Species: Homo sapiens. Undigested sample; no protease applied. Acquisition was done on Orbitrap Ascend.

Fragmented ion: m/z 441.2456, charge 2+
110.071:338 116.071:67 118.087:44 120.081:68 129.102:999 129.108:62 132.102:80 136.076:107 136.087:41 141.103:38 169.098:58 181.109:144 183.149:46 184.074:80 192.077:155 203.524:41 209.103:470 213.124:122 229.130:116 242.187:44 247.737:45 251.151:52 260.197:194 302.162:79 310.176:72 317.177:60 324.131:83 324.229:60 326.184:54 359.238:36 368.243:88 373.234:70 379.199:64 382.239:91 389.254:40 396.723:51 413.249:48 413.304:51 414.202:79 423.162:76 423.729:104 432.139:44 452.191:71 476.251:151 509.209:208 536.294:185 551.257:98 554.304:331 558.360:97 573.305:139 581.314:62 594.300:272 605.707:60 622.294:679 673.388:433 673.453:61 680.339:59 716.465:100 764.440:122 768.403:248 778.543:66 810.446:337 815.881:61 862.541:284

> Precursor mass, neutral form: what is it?
The m/z less the proton mass (1.00728), all multiplied by 2, is 880.477 Da.

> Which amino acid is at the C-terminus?
L/I, leucine or isoleucine.

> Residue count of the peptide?
9 amino acid residues.

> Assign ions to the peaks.
y(1): 132.10
y(2): 260.20
y(6): 558.36
y(7): 673.39
y(8): 810.45
b(2): 209.10
b(3): 324.13
b(5): 452.19
b(6): 509.21
b(7): 622.29
y(2)-H2O: 242.19
y(8)-H2O++: 396.72
a(2): 181.11
a(7): 594.30
Imm-H: 110.07

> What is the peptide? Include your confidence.
AHDGAGLKL
Estimated confidence: 99%

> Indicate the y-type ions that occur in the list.
y1, y2, y6, y7 and y8.